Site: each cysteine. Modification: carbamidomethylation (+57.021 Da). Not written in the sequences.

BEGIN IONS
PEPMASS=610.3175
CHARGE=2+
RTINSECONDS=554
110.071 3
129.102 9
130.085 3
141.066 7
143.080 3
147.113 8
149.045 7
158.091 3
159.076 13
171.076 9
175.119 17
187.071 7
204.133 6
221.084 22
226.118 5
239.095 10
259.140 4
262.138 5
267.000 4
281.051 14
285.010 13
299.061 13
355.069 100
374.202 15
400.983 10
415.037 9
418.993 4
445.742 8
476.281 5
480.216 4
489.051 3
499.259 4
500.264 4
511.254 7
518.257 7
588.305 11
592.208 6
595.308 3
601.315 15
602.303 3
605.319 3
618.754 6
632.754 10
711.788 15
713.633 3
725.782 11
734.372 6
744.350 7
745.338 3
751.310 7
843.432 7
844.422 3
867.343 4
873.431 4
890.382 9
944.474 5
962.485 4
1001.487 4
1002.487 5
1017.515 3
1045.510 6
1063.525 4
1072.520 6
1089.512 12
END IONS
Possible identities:
1) ISEREEVTTR | 99%
Mods: none
Calculated mass: 1218.6204 Da
Precursor mass error: +0.0 ppm
Share of listed intensity explained: 23%
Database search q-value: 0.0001
Organism: Bos taurus
Measured neutral mass: 1218.620 Da
Order taken from the database: I1-E3
Fragment assignments:
158.091  y1-17
175.119  y1
259.140  y2-17
445.742  y7^2
476.281  y4
588.305  y5-17
601.315  parent-18^2
605.319  y5
734.372  y6
744.350  b6
843.432  b7
873.431  y7-17
944.474  b8
1001.487  y8-18
1002.487  y8-17
1017.515  a9
1045.510  b9
1089.512  y9-17

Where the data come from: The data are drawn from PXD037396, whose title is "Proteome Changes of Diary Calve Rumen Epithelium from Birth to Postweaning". The sample is from Bos taurus. Conditions of this sample: strain: Holstein; material: rumen epithelium. For digestion, trypsin was used. The instrument in this experiment was Q Exactive HF; ions were fragmented by HCD.